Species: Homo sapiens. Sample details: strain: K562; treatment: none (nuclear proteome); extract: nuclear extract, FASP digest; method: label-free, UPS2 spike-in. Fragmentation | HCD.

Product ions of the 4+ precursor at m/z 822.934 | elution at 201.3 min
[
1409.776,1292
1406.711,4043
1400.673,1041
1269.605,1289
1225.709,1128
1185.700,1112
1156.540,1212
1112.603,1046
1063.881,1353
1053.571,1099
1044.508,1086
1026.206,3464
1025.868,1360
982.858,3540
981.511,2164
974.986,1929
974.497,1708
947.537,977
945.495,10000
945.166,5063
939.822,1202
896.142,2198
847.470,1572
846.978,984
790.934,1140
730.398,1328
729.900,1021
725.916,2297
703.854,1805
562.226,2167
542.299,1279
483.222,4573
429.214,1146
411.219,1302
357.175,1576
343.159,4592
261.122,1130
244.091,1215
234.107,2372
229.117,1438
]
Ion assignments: y10 1185.700 | y12++ 725.916 | y14++ 846.978 | y22+++ 896.142 | y23+++ 945.166 | y24+++ 982.858 | y25+++ 1025.868 | y26+++ 1063.881 | b3 343.159 | internal-NEI 357.175 | y23+++ 13C 945.495 | y25+++ 13C 1026.206
Sequences that fit:
1. VNEIFFDRYPDSILEHQIQVRPFNALK 0.90
Modified residues: none | Monoisotopic mass: 3287.7091 Da | Intensity explained: 46% | Bonds covered: 8 of 26 | Observed mass: 3287.707 Da | Residues the ladder does not order: F6-I13, L14-E15, H16-Q17, I18-K27